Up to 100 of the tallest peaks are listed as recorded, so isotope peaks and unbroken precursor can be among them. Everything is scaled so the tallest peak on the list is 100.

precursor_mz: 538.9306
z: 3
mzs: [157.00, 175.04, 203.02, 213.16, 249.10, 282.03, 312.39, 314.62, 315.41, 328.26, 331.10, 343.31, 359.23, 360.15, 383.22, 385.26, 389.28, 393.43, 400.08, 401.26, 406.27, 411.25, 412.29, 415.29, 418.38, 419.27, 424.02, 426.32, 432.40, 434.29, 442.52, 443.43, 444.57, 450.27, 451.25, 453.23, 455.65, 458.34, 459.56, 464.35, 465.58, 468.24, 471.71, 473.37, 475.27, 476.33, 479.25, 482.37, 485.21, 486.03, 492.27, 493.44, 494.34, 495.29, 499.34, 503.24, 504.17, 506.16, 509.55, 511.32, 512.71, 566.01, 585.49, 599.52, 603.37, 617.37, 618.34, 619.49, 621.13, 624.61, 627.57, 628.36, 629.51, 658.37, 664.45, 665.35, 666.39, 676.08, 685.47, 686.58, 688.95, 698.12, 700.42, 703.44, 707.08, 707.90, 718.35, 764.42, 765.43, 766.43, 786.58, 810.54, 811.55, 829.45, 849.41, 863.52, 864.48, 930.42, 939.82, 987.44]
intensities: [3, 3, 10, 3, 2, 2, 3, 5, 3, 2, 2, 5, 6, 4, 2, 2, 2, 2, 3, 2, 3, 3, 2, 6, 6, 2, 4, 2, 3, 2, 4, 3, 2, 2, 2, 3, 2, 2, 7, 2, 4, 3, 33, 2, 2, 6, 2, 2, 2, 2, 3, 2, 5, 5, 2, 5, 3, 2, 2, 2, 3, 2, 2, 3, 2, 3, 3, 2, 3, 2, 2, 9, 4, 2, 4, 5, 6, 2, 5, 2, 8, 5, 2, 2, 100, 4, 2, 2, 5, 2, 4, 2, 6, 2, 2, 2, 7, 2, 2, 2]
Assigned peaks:
mz,ion
418.38,y4
628.36,y6
685.47,y7
786.58,y8
707.08,y13 2+
471.71,y13 3+
203.02,b2
419.27,y4 isotope
629.51,y6 isotope
686.58,y7 isotope
Possible peptides:
1. SDPYH[+57.0215]ATTGPLSPSK [likely, 70%]
Observed mass: 1613.770 Da

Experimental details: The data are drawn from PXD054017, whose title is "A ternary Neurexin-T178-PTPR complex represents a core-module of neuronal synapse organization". Species listed for the study: Mus musculus and Rattus norvegicus. Recorded for this sample: material: brain membrane fraction; treatment: affinity purification with anti-NRX1-3; method: Orbitrap Elite, CID top10. Cleavage enzyme: trypsin. Expect fragment mass errors of up to 0.5 m/z.